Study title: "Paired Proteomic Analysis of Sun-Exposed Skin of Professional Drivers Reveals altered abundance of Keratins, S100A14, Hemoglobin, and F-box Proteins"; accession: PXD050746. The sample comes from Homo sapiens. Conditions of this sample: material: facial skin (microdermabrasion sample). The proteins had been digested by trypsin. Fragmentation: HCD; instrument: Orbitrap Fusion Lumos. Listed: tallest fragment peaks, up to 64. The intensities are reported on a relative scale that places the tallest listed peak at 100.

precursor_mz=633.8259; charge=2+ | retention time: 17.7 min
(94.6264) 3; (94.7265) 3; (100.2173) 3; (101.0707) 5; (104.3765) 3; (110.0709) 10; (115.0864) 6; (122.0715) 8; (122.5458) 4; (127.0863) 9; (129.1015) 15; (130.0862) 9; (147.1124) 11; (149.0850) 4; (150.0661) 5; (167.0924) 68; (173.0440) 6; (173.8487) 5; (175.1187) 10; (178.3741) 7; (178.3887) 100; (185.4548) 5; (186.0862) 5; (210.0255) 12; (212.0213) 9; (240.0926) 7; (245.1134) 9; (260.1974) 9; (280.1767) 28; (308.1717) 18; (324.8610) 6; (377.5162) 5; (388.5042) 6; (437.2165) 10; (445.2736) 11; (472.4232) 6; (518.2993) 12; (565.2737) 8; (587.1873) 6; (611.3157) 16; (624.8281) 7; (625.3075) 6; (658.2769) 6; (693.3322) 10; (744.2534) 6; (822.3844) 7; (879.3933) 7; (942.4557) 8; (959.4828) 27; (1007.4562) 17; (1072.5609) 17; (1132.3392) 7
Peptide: H[Carbamidomethyl]LEQQEGQLK
ID confidence: moderate
Not ruled out: [Carbamidomethyl]-HLEQQEGQLK [very weak]
Observed mass: 1265.637 Da
Peak assignments for the first candidate:
ion	m/z
y1	147.1124
y2	260.1974
y4	445.2736
y8	959.4828
y9	1072.5609
b2	308.1717
b3	437.2165
b4	565.2737
b5	693.3322
b6	822.3844
b7	879.3933
b8	1007.4562
y1-H2O	129.1015
y1-NH3	130.0862
y8-NH3	942.4557
a1	167.0924
a2	280.1767
precursor-H2O++	624.8281
precursor-NH3++	625.3075
int. GQ	186.0862
imm Q	101.0707
imm H	110.0709